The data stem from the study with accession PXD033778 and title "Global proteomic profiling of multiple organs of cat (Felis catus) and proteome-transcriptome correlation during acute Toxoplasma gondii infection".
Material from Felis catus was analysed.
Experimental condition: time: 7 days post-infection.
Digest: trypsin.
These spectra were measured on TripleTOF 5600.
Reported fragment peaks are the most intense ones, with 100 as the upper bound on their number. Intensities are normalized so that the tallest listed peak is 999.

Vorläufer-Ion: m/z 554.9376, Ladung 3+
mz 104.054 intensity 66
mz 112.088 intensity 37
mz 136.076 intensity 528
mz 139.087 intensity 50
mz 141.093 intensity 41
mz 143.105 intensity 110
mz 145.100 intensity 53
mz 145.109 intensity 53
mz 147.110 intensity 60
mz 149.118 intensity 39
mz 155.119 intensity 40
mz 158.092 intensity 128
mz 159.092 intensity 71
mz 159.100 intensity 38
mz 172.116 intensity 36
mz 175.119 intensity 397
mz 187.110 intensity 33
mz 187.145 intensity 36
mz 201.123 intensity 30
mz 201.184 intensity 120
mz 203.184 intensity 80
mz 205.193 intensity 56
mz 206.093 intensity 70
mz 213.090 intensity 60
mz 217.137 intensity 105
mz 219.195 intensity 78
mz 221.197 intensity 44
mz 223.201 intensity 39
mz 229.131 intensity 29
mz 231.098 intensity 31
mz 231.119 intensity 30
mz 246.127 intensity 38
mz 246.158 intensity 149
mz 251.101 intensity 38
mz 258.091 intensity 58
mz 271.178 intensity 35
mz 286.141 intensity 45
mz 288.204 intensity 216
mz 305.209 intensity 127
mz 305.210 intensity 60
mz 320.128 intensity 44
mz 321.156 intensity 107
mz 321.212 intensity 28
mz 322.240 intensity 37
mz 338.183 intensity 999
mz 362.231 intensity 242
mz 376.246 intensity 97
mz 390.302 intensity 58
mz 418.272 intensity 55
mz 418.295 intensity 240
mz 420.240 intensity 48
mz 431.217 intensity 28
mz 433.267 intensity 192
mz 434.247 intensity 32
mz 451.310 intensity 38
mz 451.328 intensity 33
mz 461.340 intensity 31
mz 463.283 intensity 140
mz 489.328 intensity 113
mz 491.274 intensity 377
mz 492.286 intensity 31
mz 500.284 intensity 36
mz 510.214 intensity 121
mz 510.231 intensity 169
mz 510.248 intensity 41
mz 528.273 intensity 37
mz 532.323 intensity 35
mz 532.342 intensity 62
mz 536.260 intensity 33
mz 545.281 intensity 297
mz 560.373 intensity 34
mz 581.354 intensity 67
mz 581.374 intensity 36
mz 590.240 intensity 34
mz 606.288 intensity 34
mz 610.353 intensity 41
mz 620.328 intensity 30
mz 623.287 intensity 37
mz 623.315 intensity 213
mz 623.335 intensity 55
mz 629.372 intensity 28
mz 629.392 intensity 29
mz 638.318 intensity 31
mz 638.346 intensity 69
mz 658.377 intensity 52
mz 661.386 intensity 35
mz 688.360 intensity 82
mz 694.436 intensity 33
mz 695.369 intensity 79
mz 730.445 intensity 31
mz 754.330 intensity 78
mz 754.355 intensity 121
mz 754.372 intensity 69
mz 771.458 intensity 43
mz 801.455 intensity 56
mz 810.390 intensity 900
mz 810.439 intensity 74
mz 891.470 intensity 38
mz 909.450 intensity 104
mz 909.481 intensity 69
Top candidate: (+304.21)-GEFGDVMLGDYR (confidence 0.99)
Mods: an iTRAQ 8-plex tag on the N-terminus
Formula: C66[13C]7H111N18[15N]O23S
Precursor mass error: -7.0 ppm
Backbone bonds with an ion: 10 of 11
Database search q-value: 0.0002
Observed mass: 1661.791 Da
Fragment annotation: 104.054 (immonium M), 112.088 (immonium R-NH3), 136.076 (immonium Y), 158.092 (y1-NH3), 175.119 (y1), 286.141 (LGD internal), 305.210 (cleaved tag), 321.156 (y2-NH3), 338.183 (y2), 362.231 (b1), 463.283 (a2), 491.274 (b2), 510.231 (y4), 606.288 (y5-NH3), 610.353 (a3), 620.328 (b3-H2O), 623.315 (y5), 638.346 (b3), 695.369 (b4), 754.355 (y6), 810.390 (b5)